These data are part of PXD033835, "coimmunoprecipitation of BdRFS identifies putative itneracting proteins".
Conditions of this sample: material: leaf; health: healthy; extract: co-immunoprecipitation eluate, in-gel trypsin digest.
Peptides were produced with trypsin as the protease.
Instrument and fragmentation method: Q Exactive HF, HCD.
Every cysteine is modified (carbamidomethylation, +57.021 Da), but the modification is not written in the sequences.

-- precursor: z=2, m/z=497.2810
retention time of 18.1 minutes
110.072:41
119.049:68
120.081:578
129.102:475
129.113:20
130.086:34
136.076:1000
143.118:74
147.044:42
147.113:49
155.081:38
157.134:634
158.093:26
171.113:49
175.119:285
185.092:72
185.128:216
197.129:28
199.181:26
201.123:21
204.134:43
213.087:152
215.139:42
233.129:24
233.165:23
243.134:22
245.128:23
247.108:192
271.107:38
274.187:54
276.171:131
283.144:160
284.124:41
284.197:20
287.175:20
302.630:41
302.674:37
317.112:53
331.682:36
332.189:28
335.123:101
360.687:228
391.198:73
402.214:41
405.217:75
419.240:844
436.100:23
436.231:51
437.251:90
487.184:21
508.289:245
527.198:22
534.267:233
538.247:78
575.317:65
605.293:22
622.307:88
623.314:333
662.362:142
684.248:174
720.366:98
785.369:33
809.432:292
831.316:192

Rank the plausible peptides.
AIFKDPFR, almost certain

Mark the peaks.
[(120.081, "imm F"), (129.113, "imm R"), (157.134, "a2"), (158.093, "y1-NH3"), (175.119, "y1"), (185.092, "DP-CO internal"), (185.128, "b2"), (213.087, "DP internal"), (245.128, "PF internal"), (276.171, "FK internal"), (331.682, "y5²⁺"), (391.198, "FKD internal"), (402.214, "y3-NH3"), (405.217, "y6²⁺"), (419.240, "y3"), (534.267, "y4"), (575.317, "b5"), (662.362, "y5"), (809.432, "y6")]

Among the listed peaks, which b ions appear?
b2 and b5.